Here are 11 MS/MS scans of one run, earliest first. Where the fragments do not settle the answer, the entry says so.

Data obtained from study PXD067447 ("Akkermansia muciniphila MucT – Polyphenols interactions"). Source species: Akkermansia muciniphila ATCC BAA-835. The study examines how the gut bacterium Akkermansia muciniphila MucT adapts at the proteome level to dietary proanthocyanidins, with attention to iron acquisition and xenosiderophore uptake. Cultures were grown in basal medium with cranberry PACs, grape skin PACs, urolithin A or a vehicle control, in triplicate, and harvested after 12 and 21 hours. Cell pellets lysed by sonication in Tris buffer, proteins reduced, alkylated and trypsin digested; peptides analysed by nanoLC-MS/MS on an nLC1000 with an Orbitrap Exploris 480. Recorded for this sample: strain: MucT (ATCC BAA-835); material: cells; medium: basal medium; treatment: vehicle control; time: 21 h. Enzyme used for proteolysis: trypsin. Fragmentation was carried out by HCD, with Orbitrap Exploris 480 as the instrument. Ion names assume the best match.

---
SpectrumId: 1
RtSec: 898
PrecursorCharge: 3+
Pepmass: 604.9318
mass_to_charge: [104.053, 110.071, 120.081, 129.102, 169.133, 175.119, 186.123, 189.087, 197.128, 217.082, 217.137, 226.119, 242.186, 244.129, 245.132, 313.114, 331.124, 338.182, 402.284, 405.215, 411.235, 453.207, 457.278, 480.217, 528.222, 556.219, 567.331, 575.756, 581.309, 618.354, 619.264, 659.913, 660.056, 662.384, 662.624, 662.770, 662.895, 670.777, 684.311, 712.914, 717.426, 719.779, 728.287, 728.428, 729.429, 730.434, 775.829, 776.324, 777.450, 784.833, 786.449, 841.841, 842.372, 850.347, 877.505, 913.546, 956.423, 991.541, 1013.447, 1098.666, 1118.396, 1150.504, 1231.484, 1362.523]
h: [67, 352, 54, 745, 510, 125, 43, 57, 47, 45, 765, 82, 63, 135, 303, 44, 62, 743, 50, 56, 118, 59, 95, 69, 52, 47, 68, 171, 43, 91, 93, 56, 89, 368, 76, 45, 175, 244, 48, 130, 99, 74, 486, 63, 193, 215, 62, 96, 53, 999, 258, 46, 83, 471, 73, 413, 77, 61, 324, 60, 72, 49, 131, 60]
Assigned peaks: 175.119 y1 +R, 338.182 y2 +Y, 453.207 y3 +D, 581.309 y4 +K, 956.423 y7 +NSC[+71.0371], 1013.447 y8 +G, 1150.504 y9 +H, 575.756 y9(2+), 670.777 y11(2+) +CS, 728.287 y12(2+) +D, 784.833 y13(2+) +I, 850.347 y14(2+) +M, 245.132 b2 +IM, 719.779 y12-17(2+), 775.829 y13-18(2+), 776.324 y13-17(2+), 841.841 y14-17(2+), 217.137 a2, 244.129 internal KD, 104.053 imm(M), 110.071 imm(H)
Sequence: IMIDCSHGNSC[+71.0371]KDYR
Chance of being right: 55%

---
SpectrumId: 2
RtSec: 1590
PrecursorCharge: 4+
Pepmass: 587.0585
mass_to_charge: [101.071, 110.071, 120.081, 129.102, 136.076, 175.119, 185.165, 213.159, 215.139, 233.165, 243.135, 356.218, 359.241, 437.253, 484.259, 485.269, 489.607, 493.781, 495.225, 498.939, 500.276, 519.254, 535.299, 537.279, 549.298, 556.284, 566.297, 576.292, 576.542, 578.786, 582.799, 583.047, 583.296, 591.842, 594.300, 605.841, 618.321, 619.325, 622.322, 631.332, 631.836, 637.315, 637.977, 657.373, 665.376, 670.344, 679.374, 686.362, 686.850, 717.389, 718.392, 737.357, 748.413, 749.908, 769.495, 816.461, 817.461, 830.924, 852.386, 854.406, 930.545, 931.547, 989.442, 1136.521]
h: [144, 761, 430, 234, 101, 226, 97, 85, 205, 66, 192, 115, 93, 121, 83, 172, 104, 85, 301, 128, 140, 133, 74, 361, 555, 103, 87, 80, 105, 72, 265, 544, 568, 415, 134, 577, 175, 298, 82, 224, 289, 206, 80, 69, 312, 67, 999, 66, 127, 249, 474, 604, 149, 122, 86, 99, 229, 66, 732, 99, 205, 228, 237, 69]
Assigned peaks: 748.413 y6, 582.799 y10(2+), 631.332 y11(2+) +P, 129.102 y1-18, 622.322 y11-18(2+), 686.362 y12-18(2+), 686.850 y12-17(2+), 101.071 imm(Q), 583.296 y10(2+) iso1, 631.836 y11(2+) iso1
Sequence: VDKWLANGAQPSETVNSMIRK via the M+1 peak
Chance of being right: 50%
Not ruled out: VDKWLAN[+0.9840]GAQPSETVNSMIRK (5%)
A deamidated peptide is hard to tell from a heavier isotope of the unmodified one.

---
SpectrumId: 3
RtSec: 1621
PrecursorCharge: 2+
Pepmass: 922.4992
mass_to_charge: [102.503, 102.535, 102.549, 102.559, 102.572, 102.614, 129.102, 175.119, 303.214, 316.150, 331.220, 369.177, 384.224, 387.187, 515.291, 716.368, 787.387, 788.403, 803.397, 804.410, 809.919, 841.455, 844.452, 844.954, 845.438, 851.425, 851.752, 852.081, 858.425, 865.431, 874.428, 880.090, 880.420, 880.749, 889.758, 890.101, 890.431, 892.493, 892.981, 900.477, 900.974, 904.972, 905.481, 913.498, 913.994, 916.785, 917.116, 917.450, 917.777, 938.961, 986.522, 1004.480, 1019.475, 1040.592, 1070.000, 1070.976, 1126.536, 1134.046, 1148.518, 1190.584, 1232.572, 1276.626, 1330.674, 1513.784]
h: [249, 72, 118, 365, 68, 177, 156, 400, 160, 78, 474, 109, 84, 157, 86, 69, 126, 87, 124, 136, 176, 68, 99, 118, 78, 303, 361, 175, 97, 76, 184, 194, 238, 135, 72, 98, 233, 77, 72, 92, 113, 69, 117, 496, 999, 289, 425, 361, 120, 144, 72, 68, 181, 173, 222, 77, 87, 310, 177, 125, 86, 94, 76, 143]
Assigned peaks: 175.119 y1 +R, 331.220 y2 +R, 804.410 y7, 844.452 y15(2+), 384.224 b4, 841.455 b8, 1040.592 b10 +KA, 1513.784 b15, 787.387 y7-17, 858.425 y8-17, 986.522 y9-17, 1330.674 y12-17, 129.102 a2, 913.498 p-18(2+), 913.994 p-17(2+), 844.954 y15(2+) iso1
Sequence: GVLNIC[+71.0371]AVKAPGFGDRR
Chance of being right: 40%

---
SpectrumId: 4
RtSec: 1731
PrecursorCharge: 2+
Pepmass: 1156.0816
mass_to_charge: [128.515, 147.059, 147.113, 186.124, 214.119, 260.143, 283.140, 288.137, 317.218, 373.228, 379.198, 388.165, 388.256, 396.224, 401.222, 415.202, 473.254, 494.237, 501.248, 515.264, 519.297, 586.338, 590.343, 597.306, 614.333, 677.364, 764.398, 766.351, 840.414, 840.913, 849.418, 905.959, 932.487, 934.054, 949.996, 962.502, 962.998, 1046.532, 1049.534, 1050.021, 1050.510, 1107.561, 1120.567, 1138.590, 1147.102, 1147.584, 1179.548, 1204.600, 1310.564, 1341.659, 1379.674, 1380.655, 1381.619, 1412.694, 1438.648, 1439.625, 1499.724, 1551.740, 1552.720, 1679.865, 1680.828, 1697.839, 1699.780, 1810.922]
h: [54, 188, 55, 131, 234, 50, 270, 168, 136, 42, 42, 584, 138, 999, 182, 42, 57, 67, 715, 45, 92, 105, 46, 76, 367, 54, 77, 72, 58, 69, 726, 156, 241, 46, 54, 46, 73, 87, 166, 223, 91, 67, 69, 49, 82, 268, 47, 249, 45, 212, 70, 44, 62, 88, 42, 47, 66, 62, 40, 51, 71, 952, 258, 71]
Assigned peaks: 147.113 y1 +K, 317.218 y3 +GL, 388.256 y4 +A, 519.297 y5 +M, 677.364 y7 +SA, 764.398 y8 +S, 932.487 y10 +PA, 1046.532 y11 +N, 1147.584 y12 +T, 1204.600 y13 +G, 1341.659 y14 +H, 1412.694 y15 +A, 1499.724 y16 +S, 1697.839 y18 +PT, 849.418 y18(2+), 1810.922 y19 +I, 905.959 y19(2+), 962.502 y20(2+) +L, 1049.534 y21(2+) +C[+71.0371], 214.119 b2 +NV, 388.165 b3 +C[+71.0371], 501.248 b4 +L, 614.333 b5 +I, 1107.561 b10, 1379.674 b13 +GTN, 840.414 y18-18(2+), 597.306 b5-17, 186.124 a2, 473.254 a4, 586.338 a5, 260.143 internal C[+71.0371]L-28, 283.140 internal NPA, 288.137 internal C[+71.0371]L, 401.222 internal C[+71.0371]LI, 494.237 internal PTSAH, 840.913 y18-18(2+) iso1, 962.998 y20(2+) iso1
Sequence: NVC[+71.0371]LIPTSAHGTNPASSAMAGLK
Chance of being right: 90%
Chemical formula: C97H163N29O32S2; Precursor mass error: +1.1 ppm; Order taken from the database: N1-V2, P6-T7, P14-A15, S17-A18, G21-L22

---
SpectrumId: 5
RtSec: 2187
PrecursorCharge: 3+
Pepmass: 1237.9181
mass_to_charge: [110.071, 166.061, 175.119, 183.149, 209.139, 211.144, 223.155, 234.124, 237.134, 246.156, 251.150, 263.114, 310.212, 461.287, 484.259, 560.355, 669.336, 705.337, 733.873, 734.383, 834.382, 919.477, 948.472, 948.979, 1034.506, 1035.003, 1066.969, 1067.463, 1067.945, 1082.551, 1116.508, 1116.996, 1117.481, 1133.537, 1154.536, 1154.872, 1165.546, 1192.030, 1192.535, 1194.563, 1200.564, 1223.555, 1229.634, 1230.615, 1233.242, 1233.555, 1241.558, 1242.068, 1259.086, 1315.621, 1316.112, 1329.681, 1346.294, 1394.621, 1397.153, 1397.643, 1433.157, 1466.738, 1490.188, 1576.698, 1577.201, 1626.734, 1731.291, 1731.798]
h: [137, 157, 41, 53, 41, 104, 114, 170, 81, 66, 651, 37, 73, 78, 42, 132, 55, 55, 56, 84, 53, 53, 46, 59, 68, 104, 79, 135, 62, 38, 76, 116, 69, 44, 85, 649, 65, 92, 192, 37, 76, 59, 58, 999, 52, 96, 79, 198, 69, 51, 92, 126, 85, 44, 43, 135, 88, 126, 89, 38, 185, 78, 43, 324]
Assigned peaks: 175.119 y1 +R, 246.156 y2 +A, 705.337 y6, 834.382 y7 +E, 1230.615 y11, 1329.681 y12 +V, 1466.738 y13 +H, 733.873 y13(2+), 948.472 y17(2+), 1034.506 y19(2+) +GD, 1165.546 y21(2+) +FD, 1315.621 y24(2+) +NAD, 1397.153 y25(2+) +Y, 1576.698 y28(2+) +C[+71.0371]NA, 1731.291 y31(2+) +PLV, 1154.536 y31(3+), 251.150 b2 +LH, 461.287 b4 +PL, 560.355 b5 +V, 919.477 b8 +C[+71.0371]NA, 1082.551 b9 +Y, 1192.030 b21(2+), 1241.558 b22(2+) +V, 1626.734 b14-18, 223.155 a2, 183.149 internal PL-28, 209.139 internal VH-28, 211.144 internal PL, 237.134 internal VH, 310.212 internal PLV, 484.259 internal PLVC[+71.0371], 669.336 internal PLVC[+71.0371]NA, 110.071 imm(H), 948.979 y17(2+) iso1, 1035.003 y19(2+) iso1, 1192.535 b21(2+) iso1, 1242.068 b22(2+) iso1, 1316.112 y24(2+) iso1, 1397.643 y25(2+) iso1
Sequence: LHPLVC[+71.0371]NAYNADFDGDQMAVHVPLSVEAQMEAR
Chance of being right: 40%

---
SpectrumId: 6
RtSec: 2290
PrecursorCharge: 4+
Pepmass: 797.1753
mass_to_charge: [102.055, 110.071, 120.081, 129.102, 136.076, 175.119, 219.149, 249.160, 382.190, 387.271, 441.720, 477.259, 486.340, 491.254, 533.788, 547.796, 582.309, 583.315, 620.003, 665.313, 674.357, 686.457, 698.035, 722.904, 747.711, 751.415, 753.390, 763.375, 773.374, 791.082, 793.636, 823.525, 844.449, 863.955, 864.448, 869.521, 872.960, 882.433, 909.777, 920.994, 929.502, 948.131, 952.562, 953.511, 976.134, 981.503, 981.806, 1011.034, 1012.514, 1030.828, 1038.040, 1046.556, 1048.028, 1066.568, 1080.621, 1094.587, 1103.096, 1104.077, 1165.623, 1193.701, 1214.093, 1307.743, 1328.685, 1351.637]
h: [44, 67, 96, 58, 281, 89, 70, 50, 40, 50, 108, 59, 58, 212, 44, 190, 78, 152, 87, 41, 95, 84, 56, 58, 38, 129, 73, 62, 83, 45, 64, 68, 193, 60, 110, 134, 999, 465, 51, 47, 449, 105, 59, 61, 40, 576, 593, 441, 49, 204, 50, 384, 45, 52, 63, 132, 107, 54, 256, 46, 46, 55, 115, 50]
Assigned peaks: 175.119 y1 +R, 387.271 y3 +LV, 486.340 y4 +V, 686.457 y6 +SI, 952.562 y8 +EH, 1080.621 y9 +Q, 1193.701 y10 +L, 1307.743 y11 +N, 722.904 y12(2+) +H, 751.415 y13(2+) +G, 844.449 y15(2+) +GE, 872.960 y16(2+) +G, 582.309 y16(3+), 929.502 y17(2+) +I, 620.003 y17(3+), 1011.034 y18(2+) +Y, 674.357 y18(3+), 1046.556 y19(2+) +A, 698.035 y19(3+), 1103.096 y20(2+) +I, 753.390 b7, 882.433 b8 +E, 441.720 b8(2+), 981.503 b9 +V, 491.254 b9(2+), 1094.587 b10 +I, 547.796 b10(2+), 1165.623 b11 +A, 583.315 b11(2+), 1328.685 b12 +Y, 863.955 y16-18(2+), 864.448 y16-17(2+), 920.994 y17-17(2+), 1038.040 y19-17(2+), 120.081 b2-17(2+), 953.511 a9, 102.055 imm(E), 110.071 imm(H), 136.076 imm(Y)
Sequence: VRLTN[-17.0265]GEEVIAYIGGEGHNLQEHSIVLVR
Chance of being right: 65%

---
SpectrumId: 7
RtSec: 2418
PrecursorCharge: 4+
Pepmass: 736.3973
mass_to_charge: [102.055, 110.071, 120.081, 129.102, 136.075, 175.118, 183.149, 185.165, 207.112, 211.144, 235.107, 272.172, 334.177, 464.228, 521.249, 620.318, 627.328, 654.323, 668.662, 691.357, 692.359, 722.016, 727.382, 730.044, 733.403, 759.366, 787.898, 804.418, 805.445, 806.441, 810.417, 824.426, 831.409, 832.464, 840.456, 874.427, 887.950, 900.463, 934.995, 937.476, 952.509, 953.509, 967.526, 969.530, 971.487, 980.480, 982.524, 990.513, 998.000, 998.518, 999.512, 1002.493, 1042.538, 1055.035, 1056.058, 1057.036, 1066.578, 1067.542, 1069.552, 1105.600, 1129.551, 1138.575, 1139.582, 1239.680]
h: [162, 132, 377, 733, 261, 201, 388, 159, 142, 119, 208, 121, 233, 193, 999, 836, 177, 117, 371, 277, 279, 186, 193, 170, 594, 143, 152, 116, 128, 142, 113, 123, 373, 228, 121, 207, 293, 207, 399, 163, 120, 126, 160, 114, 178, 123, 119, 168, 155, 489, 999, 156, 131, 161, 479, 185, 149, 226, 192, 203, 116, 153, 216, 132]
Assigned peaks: 175.118 y1 +R, 464.228 y4 +GMT, 521.249 y5 +G, 620.318 y6 +V, 733.403 y7 +L, 832.464 y8 +V, 727.382 b6, 840.456 b7 +I, 982.524 b9 +AA, 1069.552 b10 +S, 1239.680 b12 +GL, 934.995 b18(2+), 999.512 b19(2+) +E, 1056.058 b20(2+) +L, 1105.600 b21(2+) +V, 211.144 b4-17(2+), 990.513 b19-18(2+), 102.055 imm(E)
Sequence: KPVLDC[+71.0371]IAASGLKTGDIDELVLVGGMTR
Chance of being right: 35%

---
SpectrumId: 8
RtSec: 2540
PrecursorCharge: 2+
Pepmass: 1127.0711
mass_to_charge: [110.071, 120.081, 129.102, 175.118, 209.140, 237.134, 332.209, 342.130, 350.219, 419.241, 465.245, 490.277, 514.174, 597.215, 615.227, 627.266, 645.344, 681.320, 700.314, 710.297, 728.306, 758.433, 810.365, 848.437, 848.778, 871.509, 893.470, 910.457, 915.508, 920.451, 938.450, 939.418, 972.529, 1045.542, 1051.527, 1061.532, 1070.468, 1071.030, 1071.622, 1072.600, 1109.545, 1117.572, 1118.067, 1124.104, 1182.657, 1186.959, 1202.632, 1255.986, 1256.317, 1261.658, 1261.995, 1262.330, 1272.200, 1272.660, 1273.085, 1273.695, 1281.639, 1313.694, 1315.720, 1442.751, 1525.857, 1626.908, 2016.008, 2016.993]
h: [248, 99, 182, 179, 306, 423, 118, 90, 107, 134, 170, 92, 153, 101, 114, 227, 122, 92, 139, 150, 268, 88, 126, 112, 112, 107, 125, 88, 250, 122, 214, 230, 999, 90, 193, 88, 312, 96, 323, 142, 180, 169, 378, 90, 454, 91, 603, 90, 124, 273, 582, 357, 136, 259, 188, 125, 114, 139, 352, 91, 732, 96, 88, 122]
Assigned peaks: 175.118 y1 +R, 419.241 y3 +PF, 490.277 y4 +A, 915.508 y9, 972.529 y10 +G, 1202.632 y12 +MV, 1315.720 y13 +I, 1525.857 y15 +PI, 1626.908 y16 +T, 627.266 b6, 728.306 b7 +T, 938.450 b9 +PI, 1051.527 b10 +I, 1281.639 b12 +MV, 1061.532 y21-18(2+), 710.297 b7-18, 700.314 a7, 910.457 a9, 1118.067 p-18(2+), 342.130 internal PED, 514.174 internal PEDGD, 615.227 internal PEDGDT, 120.081 imm(F)
Sequence: LPEDGDTPIIMVGPGTGIAPFR
Chance of being right: 90%
Chemical formula: C101H161N25O31S; Precursor mass error: -10.4 ppm; Order taken from the database: L1-D6, P8-I9, M11-V12, P14-I18, P20-F21

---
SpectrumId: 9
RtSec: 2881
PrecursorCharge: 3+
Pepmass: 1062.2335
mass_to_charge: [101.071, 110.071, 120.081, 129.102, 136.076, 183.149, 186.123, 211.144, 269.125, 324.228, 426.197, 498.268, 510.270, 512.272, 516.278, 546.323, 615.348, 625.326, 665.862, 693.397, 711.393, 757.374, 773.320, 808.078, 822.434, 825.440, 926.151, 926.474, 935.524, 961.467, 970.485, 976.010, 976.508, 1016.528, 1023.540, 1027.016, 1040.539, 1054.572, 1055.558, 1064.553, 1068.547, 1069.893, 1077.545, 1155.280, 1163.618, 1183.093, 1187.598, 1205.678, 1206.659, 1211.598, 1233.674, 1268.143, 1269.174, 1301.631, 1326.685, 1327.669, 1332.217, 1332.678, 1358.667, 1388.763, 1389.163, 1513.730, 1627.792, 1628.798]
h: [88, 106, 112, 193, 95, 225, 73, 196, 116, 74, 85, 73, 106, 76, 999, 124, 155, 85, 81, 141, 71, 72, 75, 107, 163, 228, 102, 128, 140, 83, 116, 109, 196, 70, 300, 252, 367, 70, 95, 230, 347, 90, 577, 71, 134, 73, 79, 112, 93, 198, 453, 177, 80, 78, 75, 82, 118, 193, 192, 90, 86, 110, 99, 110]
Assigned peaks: 546.323 y6, 693.397 y7 +F, 822.434 y8 +E, 935.524 y9 +I, 1064.553 y10 +E, 1163.618 y11 +V, 1326.685 y12 +Y, 1627.792 y15 +GDE, 976.010 y18(2+) +PII, 711.393 b6, 825.440 b7 +N, 1023.540 b9 +PT, 512.272 b9(2+), 1233.674 b11 +PI, 665.862 b12(2+) +P, 129.102 y1-18, 186.123 a2, 1205.678 a11, 324.228 internal IPI, 120.081 imm(F), 136.076 imm(Y), 976.508 y18(2+) iso1, 1628.798 y15 iso1
Sequence: NVMRPLNPTPIPIIGDEYVEIEFGTGALK via the M+1 peak
Chance of being right: 90%
Chemical formula: C145H231N35O43S; Order taken from the database: N1-L6, P8-T9, P10-I11, G15-E17, G24-K29

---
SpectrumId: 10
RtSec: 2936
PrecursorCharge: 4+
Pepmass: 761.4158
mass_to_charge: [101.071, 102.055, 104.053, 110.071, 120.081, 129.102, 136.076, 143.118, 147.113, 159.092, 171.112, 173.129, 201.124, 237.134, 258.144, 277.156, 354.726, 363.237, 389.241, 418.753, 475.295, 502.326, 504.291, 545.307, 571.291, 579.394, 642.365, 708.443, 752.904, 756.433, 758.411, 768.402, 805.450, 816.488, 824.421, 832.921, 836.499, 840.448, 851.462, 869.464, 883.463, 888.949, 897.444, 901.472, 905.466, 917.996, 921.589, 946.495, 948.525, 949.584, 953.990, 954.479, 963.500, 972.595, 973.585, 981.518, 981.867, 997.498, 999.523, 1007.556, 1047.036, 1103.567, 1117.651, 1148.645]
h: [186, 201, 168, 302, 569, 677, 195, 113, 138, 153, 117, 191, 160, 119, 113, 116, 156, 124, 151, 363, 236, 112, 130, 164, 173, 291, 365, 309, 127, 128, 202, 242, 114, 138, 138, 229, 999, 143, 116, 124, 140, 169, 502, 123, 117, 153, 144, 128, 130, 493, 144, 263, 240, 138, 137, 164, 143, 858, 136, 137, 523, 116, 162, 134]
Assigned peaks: 147.113 y1 +K, 389.241 y3 +LE, 502.326 y4 +L, 963.500 y8, 1148.645 y10 +GK, 768.402 y13(2+) +SWN, 832.921 y14(2+) +E, 897.444 y15(2+) +E, 953.990 y16(2+) +I, 997.498 y17(2+) +S, 1047.036 y18(2+) +V, 1103.567 y19(2+) +I, 579.394 b5, 708.443 b6 +E, 354.726 b6(2+), 836.499 b7 +Q, 418.753 b7(2+), 949.584 b8 +I, 475.295 b8(2+), 129.102 y1-18, 258.144 y2-18, 946.495 y8-17, 824.421 y14-17(2+), 921.589 a8, 173.129 internal SI-28, 201.124 internal SI, 101.071 imm(Q), 102.055 imm(E), 120.081 imm(F), 159.092 imm(W)
Sequence: LRPIVEQIVSIEESWNGKGQEFLLEK via the M+1 peak
Chance of being right: 99%
Chemical formula: C138H221N35O42; Order taken from the database: L1-V5, S14-N16, G17-K18, G19-F22, L24-E25

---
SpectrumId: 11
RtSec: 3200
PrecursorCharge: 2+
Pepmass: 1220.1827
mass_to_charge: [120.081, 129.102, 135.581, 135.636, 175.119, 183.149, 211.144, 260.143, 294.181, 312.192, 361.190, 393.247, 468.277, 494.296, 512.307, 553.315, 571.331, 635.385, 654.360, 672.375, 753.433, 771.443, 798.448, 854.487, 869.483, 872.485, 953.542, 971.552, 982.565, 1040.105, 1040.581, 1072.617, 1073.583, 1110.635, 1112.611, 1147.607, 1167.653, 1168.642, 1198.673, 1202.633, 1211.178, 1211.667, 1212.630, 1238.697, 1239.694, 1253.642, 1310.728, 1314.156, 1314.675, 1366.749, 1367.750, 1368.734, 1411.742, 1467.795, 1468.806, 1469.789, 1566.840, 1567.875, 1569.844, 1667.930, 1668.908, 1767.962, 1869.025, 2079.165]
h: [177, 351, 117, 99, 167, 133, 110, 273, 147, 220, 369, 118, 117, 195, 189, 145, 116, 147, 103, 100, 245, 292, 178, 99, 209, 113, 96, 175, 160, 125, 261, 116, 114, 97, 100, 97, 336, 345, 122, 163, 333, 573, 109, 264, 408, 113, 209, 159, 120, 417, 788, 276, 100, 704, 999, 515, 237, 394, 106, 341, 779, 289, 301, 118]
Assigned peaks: 175.119 y1 +R, 635.385 y5, 798.448 y6 +Y, 869.483 y7 +A, 982.565 y8 +I, 1110.635 y9 +Q, 1167.653 y10 +G, 1238.697 y11 +A, 1366.749 y13 +GA, 1467.795 y14 +T, 1566.840 y15 +V, 1667.930 y16 +T, 260.143 b2 +MK, 361.190 b3 +T, 571.331 b5 +PI, 672.375 b6 +T, 771.443 b7 +V, 872.485 b8 +T, 971.552 b9 +V, 1072.617 b10 +T, 1569.844 b16, 553.315 b5-18, 654.360 b6-18, 753.433 b7-18, 854.487 b8-18, 953.542 b9-18, 1112.611 b11-17, 1310.728 b14-18, 1211.178 p-17(2+), 183.149 internal PI-28, 211.144 internal PI, 294.181 internal TPI-18, 312.192 internal TPI, 512.307 internal PITVT, 120.081 imm(F), 1239.694 y11 iso1, 1367.750 y13 iso1, 1468.806 y14 iso1
Sequence: MKTPITVTVTGAAGQIAYSLLFR via the M+1 peak
Chance of being right: 99%
Chemical formula: C111H184N28O31S; Order taken from the database: M1-K2, P4-I5, G11-A12, S19-F22